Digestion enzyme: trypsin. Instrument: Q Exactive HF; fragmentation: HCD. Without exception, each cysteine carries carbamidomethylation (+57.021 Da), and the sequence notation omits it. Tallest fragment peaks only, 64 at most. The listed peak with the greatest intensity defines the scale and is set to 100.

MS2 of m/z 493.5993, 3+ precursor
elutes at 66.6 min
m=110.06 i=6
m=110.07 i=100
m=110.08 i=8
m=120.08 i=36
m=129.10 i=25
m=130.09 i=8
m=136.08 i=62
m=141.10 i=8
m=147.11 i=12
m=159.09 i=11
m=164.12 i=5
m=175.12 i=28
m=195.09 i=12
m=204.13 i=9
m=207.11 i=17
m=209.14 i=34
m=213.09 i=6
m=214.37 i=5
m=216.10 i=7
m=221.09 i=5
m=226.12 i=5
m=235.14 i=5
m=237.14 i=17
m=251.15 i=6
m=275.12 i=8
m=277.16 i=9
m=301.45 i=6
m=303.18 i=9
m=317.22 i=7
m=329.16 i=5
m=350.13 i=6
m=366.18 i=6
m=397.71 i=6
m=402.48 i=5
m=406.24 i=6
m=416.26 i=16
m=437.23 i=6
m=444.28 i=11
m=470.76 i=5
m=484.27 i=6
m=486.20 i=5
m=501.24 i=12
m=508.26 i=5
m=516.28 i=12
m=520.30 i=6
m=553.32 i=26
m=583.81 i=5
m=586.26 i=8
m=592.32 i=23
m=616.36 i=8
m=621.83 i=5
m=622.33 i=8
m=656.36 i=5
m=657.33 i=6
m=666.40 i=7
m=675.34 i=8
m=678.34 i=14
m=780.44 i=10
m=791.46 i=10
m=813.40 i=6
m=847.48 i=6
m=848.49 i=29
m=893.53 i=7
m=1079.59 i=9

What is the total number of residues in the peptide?
Number of residues: 12.

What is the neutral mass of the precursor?
In daltons, 1477.776, from (m/z − 1.00728) × 3.

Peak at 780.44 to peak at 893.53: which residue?
The step is 113.09; leucine or isoleucine (L/I) has residue mass 113.08 and matches it.

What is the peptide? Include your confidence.
HVYGELNLHIQR (high)

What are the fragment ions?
{"175.12": "y1", "303.18": "y2", "416.26": "y3", "553.32": "y4", "277.16": "y4++", "666.40": "y5", "780.44": "y6", "893.53": "y7", "1079.59": "y9", "621.83": "y10++", "237.14": "b2", "586.26": "b5", "813.40": "b7", "209.14": "a2", "221.09": "internal YG", "251.15": "internal LH", "350.13": "internal YGE", "110.07": "imm(H)", "136.08": "imm(Y)"}

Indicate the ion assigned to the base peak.
Assignment for m/z 110.07: imm(H), i.e. the immonium ion of histidine.

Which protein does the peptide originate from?
Coagulation factor XIII A chain (F13A1, A0A8D0SF31), residues 759 to 770.